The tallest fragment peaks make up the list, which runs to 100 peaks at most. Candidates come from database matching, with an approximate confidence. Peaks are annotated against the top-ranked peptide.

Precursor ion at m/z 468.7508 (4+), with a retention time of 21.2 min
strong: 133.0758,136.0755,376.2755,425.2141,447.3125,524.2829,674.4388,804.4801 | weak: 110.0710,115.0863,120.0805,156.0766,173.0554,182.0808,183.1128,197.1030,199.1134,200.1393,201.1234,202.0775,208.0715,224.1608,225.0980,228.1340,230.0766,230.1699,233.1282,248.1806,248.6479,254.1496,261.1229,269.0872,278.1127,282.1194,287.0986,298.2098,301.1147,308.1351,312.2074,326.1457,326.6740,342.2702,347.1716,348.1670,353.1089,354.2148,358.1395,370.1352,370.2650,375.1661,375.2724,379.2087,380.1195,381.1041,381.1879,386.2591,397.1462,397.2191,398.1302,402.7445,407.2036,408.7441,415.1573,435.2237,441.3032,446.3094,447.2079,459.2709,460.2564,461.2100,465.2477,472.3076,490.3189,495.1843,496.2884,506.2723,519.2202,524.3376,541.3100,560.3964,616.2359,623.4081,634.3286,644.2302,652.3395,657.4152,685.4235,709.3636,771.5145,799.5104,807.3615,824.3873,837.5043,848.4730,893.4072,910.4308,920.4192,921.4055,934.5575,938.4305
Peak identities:
imm H 110.0710
imm Y 136.0755
internal-GD 173.0554
internal-TV-H2O 183.1128
a2 197.1030
internal-VQ-CO 200.1393
internal-TV 201.1234
y2^2 224.1608
b2 225.0980
internal-VQ 228.1340
internal-DN 230.0766
intact tag 230.1699
internal-PY-CO 233.1282
internal-PY 261.1229
internal-YN 278.1127
internal-GDN 287.0986
internal-QGD 301.1147
b3-H2O 308.1351
b3 326.1457
b6^2 326.6740
internal-NPY 375.1661
y1 376.2755
a4 397.2191
b4-H2O 407.2036
internal-QGDN 415.1573
b4 425.2141
y2 447.3125
y6-NH3^2 459.2709
b9-NH3^2 461.2100
a5 496.2884
b5-H2O 506.2723
b5 524.2829
y3 560.3964
b6-H2O 634.3286
b6 652.3395
y4-NH3 657.4152
y4 674.4388
b7 709.3636
b8-NH3 807.3615
b8 824.3873
y5 837.5043
a9 910.4308
b9-H2O 920.4192
b9-NH3 921.4055
y6 934.5575
b9 938.4305
Likeliest peptide: SHTVVQGDNPYNIAK[+229.1629]
Conf.: firm
Mods: a TMT 6/10/11-plex tag on K15; Calculated mass: 1870.9740 Da; Precursor mass error: +0.0 ppm; Intensity explained: 65%; Cleavages seen: 13 of 14; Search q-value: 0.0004; Precursor neutral mass: 1870.974 Da; Residues whose order the peaks leave open: S1-H2

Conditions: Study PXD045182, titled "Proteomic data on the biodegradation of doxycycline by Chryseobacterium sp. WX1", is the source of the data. The sample analysed here came from Chryseobacterium sp. P567. Conditions of this sample: strain: WX1; material: cells; time: 24 h; medium: doxycycline degradation medium. Protease for the digest: trypsin. Acquisition details: instrument Orbitrap Exploris 480, fragmentation HCD.